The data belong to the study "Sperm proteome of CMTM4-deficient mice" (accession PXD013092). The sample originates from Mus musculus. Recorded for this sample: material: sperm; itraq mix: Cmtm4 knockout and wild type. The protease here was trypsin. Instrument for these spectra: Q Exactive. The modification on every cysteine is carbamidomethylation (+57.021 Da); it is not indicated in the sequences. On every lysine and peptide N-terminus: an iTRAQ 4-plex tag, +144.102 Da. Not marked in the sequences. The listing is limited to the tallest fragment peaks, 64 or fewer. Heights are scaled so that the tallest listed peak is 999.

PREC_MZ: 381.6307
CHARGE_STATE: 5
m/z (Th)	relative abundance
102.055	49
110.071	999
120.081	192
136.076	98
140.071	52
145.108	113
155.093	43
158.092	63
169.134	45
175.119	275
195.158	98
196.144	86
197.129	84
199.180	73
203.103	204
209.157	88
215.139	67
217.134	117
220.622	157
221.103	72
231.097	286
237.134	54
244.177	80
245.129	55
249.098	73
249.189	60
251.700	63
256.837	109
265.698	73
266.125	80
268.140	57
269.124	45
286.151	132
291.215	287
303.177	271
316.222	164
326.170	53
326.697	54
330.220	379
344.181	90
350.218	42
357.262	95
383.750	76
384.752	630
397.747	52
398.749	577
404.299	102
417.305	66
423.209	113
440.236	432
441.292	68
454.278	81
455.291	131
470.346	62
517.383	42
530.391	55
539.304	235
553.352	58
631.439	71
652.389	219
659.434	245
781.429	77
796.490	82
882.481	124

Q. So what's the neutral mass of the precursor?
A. The expression (m/z − 1.00728) × 5 evaluates to 1903.117 Da.

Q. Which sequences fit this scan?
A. KLEHLITELVHQR - 0.99

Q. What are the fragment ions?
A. 102.055 [E immonium] | 110.071 [H immonium] | 145.108 [tag ion] | 158.092 [y1-NH3] | 175.119 [y1] | 197.129 [IT-H2O internal] | 203.103 [TE-CO internal] | 209.157 [b1^2+] | 215.139 [IT internal] | 220.622 [y3^2+] | 231.097 [TE internal] | 237.134 [VH internal] | 265.698 [b2^2+] | 266.125 [HQ internal] | 286.151 [y2-NH3] | 303.177 [y2] | 326.170 [ITE-H2O internal] | 326.697 [y5^2+] | 330.220 [b3^2+] | 344.181 [ITE internal] | 350.218 [LVH internal] | 398.749 [b4^2+] | 417.305 [b1] | 423.209 [y3-NH3] | 440.236 [y3] | 455.291 [b5^2+] | 530.391 [b2] | 539.304 [y4] | 553.352 [b7-H2O^2+] | 631.439 [a3] | 652.389 [y5] | 659.434 [b3] | 781.429 [y6] | 796.490 [b4] | 882.481 [y7]

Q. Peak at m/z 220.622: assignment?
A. The ion at m/z 220.622 is y3^2+, corresponding to the last 3 residues (HQR), charge 2+.

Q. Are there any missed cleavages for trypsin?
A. 1, on the C-terminal side of K1.

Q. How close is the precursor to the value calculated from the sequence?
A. The expected m/z is 381.6322, making the error -4.0 ppm.